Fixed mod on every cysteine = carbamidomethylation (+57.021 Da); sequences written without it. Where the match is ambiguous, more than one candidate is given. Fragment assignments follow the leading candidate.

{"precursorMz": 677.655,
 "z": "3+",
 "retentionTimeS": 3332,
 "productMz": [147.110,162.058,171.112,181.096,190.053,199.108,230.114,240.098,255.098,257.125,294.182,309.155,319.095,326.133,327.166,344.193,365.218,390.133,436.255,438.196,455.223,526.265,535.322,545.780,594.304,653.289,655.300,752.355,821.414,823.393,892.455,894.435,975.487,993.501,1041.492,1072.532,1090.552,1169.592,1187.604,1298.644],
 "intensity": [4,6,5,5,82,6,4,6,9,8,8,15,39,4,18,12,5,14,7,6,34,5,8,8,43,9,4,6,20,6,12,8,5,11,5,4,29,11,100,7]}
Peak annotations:
  147.110 y1+ +K
  294.182 y2+ +F
  365.218 y3+ +A
  436.255 y4+ +A
  535.322 y5+ +V
  821.414 y8+ +GND
  892.455 y9+ +A
  993.501 y10+ +T
  1090.552 y11+ +P
  545.780 y11++
  1187.604 y12+ +P
  594.304 y12++
  190.053 b1+ +(ac)-M(ox)
  319.095 b2+ +E
  390.133 b3+ +A
  975.487 y10-H2O+
  1072.532 y11-H2O+
  1169.592 y12-H2O+
  1298.644 y13-NH3+
  255.098 b2-CH4SO+
  326.133 b3-CH4SO+
  162.058 a1+
  171.112 int VA
  181.096 int PT-H2O
  199.108 int PT
  230.114 int TQ
  257.125 int QQ
  309.155 int PTQ-H2O
  327.166 int PTQ
  455.223 int PTQQ
ID: (ac)-M(ox)EAPTQQPPTAGNDVAAFK (99%)
Modifications: acetylation on the N-terminus and oxidation on M1; Molecular formula: C87H135N23O31S; Intensity explained: 89%; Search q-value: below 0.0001; Protein match: Uncharacterized protein (SMACR_02451, A0A8S8ZND1); Protein's organism: Sordaria macrospora; Order taken from the database: P4-Q7, G12-D14

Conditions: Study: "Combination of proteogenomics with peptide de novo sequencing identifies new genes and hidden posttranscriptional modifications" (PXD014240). The sample analysed here came from Sordaria macrospora. Conditions of this sample: strain: R19027 (wild type); genotype: wild type; genome: PRJNA391581; material: mycelium; time: 7 days; medium: BMM liquid medium; method: trypsin digestion, pH 8. Protein cleavage by trypsin.